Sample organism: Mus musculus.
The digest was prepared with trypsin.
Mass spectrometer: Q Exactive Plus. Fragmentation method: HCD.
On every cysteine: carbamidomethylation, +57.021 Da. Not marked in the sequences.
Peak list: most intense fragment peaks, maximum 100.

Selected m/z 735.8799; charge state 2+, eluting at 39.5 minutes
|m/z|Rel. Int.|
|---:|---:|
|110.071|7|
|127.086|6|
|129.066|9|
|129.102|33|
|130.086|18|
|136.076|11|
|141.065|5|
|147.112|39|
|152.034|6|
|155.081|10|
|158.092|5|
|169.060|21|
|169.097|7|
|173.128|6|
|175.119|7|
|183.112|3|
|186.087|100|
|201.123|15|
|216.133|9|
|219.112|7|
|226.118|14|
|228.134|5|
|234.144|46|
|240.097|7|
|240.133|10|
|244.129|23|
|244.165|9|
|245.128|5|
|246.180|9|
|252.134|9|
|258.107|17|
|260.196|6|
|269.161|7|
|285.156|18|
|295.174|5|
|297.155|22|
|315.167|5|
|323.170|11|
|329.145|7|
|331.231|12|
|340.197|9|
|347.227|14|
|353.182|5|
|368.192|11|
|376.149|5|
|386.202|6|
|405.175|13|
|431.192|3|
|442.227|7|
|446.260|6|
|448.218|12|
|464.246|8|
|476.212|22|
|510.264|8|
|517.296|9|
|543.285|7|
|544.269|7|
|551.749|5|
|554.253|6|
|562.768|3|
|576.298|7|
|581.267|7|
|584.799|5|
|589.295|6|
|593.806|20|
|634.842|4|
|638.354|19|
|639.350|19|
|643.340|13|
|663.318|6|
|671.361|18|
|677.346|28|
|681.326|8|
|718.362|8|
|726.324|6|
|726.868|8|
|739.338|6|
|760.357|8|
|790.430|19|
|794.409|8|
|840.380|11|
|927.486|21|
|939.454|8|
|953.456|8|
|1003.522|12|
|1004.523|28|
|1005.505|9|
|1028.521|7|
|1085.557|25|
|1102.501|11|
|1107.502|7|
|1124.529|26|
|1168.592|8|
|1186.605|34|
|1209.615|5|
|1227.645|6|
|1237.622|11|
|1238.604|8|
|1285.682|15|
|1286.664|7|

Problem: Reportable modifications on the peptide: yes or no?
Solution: No reportable modification.

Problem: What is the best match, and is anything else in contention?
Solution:
- GQVTGTHLTNDISK	near certain

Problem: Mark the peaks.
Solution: H immonium at 110.071, y(1)-18 at 129.102, y(1)-17 at 130.086, y(1) at 147.112, a(2) at 158.092, b(2)-17 at 169.060, int VT-28 at 173.128, int VT-18 at 183.112, b(2) at 186.087, int VT at 201.123, y(2)-18 at 216.133, int QV at 228.134, y(2) at 234.144, b(3) at 285.156, y(3) at 347.227, b(4)-18 at 368.192, b(4) at 386.202, y(8)^2 at 464.246, y(10)^2 at 543.285, b(6) at 544.269, b(11)-17^2 at 554.253, b(11)^2 at 562.768, y(5) at 576.298, y(11)-18^2 at 584.799, y(11)^2 at 593.806, y(12)^2 at 643.340, b(7)-18 at 663.318, y(6) at 677.346, b(7) at 681.326, precursor-18^2 at 726.868, y(7) at 790.430, b(8) at 794.409, y(8) at 927.486, y(10) at 1085.557, b(11)-17 at 1107.502, b(11) at 1124.529, y(11)-18 at 1168.592, y(11) at 1186.605, a(12) at 1209.615, b(12) at 1237.622, y(12) at 1285.682

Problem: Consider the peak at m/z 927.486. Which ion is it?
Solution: Identity of m/z 927.486: y(8) - the last 8 residues (HLTNDISK), charge 1+.